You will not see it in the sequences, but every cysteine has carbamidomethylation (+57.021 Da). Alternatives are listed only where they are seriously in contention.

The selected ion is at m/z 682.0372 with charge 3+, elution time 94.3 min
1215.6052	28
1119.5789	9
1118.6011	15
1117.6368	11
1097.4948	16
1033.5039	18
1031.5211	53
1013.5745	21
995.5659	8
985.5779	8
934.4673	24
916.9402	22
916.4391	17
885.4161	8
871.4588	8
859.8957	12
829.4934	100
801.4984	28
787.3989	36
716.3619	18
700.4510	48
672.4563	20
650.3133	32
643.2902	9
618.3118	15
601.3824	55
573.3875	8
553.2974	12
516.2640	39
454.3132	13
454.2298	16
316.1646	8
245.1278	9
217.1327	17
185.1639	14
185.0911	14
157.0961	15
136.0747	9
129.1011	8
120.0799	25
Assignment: RIALFVEPSPFAYVSGYK (confident)
Calculated mass: 2043.0829 Da
Precursor error: +3.3 ppm
Bonds covered: 10 of 17
Protein: Sulfoquinovosyl transferase sqd2 (KIW84_034248, A0A9D4XY39)
Order taken from the database: R1-L4, P8-S9, S15-K18
Marked peaks: Imm-F 120.0799 | y1-H2O 129.1011 | Imm-Y 136.0747 | int. PS-CO 157.0961 | int. PS 185.0911 | int. PF-CO 217.1327 | int. PF 245.1278 | int. PFA 316.1646 | y4 454.2298 | b4 454.3132 | y9^2+ 516.2640 | y5 553.2974 | a5 573.3875 | b5 601.3824 | a6 672.4563 | b6 700.4510 | y6 716.3619 | y7 787.3989 | a7 801.4984 | b7 829.4934 | y8 934.4673 | a9 985.5779 | b9-H2O 995.5659 | b9 1013.5745 | y9 1031.5211 | y11 1215.6052

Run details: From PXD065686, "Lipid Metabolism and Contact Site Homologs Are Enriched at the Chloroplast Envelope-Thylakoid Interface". This one is from Lathyrus oleraceus. Sample details: material: chloroplast membrane fraction; extract: sucrose gradient membrane fraction, in-gel tryptic digest. The digestion used trypsin. The instrument in this experiment was Orbitrap Eclipse.